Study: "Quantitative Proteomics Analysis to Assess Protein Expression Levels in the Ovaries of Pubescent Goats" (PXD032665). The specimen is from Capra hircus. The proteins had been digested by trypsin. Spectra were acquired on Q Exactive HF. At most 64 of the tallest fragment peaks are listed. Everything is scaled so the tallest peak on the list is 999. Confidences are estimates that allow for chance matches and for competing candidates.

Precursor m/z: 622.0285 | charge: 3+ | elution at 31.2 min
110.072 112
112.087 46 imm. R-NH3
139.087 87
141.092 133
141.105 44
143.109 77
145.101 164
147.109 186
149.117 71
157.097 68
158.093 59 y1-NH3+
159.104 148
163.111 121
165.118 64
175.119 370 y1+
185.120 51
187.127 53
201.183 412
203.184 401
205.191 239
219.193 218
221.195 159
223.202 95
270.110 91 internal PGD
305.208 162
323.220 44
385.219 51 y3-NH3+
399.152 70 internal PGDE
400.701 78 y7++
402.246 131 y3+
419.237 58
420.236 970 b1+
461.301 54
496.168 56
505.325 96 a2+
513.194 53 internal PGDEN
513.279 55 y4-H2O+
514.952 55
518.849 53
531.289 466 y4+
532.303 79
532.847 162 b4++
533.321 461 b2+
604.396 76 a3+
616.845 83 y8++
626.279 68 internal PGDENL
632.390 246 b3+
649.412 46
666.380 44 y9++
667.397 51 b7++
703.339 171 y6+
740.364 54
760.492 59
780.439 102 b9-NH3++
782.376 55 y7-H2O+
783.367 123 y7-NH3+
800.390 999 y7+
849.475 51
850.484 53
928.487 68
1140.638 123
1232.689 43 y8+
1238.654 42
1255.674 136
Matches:
- [iTRAQ8plex]-DLVK[iTRAQ8plex]PGDENLR (prob. 0.99)
Monoisotopic mass: 1863.0675 Da; Mass error: -2.1 ppm; Matched intensity: 56%; Cleavages seen: 8 of 10; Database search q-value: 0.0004; Organism: Capra hircus; Neutral mass: 1863.064 Da